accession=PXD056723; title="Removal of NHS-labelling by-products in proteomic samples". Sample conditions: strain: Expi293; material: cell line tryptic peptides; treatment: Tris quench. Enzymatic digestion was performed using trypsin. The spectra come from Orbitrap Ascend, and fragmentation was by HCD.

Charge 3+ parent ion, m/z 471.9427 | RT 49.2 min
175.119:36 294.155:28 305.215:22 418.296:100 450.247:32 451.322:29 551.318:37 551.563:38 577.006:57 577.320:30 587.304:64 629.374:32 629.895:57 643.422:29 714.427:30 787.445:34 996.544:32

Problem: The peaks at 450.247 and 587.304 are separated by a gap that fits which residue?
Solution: The gap is 137.057, which matches histidine (H), residue mass 137.059.

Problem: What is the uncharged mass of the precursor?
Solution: The calculation (m/z − 1.00728) × 3 returns 1412.806 Da.

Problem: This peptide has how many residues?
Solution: 10 residues in total.

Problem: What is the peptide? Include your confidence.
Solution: (tmtpro)-LPAGAIHFQR (confidence 0.99)

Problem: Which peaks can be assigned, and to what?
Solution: y1+ = 175.119, y4++ = 294.155, whole tag = 305.215, b1+ = 418.296, y3+ = 450.247, y4+ = 587.304, b4+ = 643.422, y9+ = 996.544

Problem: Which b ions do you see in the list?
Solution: b1 and b4.

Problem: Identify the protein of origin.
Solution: Protein OS-9 (OS9, Q13438, Homo sapiens), residues 75 to 84 (not unique: other genes encoding it, 1).